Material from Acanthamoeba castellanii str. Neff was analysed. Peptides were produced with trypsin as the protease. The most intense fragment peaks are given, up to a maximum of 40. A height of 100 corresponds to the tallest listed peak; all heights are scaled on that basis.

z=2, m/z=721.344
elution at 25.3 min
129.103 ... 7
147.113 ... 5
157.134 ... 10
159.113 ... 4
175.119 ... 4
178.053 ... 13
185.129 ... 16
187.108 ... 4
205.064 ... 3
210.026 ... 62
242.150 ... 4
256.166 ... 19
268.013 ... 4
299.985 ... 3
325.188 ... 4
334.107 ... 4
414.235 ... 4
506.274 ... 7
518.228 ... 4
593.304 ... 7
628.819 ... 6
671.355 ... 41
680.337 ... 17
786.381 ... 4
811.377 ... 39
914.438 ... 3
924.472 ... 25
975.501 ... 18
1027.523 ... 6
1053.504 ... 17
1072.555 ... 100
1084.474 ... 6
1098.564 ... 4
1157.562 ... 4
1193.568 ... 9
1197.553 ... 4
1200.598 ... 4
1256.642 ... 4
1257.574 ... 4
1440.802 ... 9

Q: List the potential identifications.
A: LAGM[+15.9949]EIMSSPSFR
Probability: 0.99
Other possibilities: n/a

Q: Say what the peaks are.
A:
- a(2), 157.134
- y(1), 175.119
- b(2), 185.129
- b(3), 242.150
- b(4)-CH4SO, 325.188
- internal GM[+15.9949]E, 334.107
- y(4), 506.274
- b(5), 518.228
- y(5), 593.304
- y(6), 680.337
- y(7), 811.377
- y(9), 1053.504
- y(11)-CH4SO, 1193.568

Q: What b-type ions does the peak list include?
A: b2, b3 and b5.

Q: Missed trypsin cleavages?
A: None were missed.